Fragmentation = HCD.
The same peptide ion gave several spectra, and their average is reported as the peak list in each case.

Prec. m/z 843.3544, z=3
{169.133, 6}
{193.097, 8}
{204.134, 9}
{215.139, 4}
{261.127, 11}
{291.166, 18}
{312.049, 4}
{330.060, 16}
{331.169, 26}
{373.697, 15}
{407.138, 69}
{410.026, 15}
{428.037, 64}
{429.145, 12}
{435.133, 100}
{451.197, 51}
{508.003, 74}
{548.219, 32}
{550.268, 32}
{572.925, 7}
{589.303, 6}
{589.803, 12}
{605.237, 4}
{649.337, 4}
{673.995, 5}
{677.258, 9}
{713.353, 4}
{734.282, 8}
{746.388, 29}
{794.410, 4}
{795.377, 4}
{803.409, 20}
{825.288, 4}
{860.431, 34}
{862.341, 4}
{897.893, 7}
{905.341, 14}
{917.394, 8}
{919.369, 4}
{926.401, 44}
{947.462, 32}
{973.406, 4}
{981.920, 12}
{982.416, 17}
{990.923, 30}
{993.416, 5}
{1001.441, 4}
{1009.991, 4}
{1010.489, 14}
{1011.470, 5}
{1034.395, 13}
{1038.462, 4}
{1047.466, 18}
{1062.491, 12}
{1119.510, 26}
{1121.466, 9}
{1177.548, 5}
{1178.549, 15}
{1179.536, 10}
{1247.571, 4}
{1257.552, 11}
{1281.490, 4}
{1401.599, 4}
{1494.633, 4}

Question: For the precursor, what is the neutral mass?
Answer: (m/z − 1.00728) × 3 = 2527.041 Da.

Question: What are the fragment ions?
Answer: 204.134 (y2); 291.166 (y3); 373.697 (y7(2+)); 407.138 (a4); 435.133 (b4); 451.197 (y4); 548.219 (b5); 550.268 (y5); 649.337 (y6); 677.258 (b6); 734.282 (b7); 746.388 (y7); 803.409 (y8); 860.431 (y9); 897.893 (y18(2+)); 917.394 (y19-18(2+)); 926.401 (y19(2+)); 947.462 (y10); 981.920 (y20-18(2+)); 982.416 (y20-17(2+)); 990.923 (y20(2+)); 1038.462 (y21-18(2+)); 1047.466 (y21(2+)); 1062.491 (y11); 1119.510 (y12); 1121.466 (b11); 1247.571 (y13); 1281.490 (b12); 1494.633 (y15)

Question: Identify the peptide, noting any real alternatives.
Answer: C(+39.99)AGYLEGGKDSC(+57.02)QGDSGGPVVC(+57.02)SGK
Reliability: 0.99

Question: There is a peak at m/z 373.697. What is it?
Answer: The annotation at m/z 373.697 is y7(2+), which stands for the last 7 residues (PVVCSGK), charge 2+.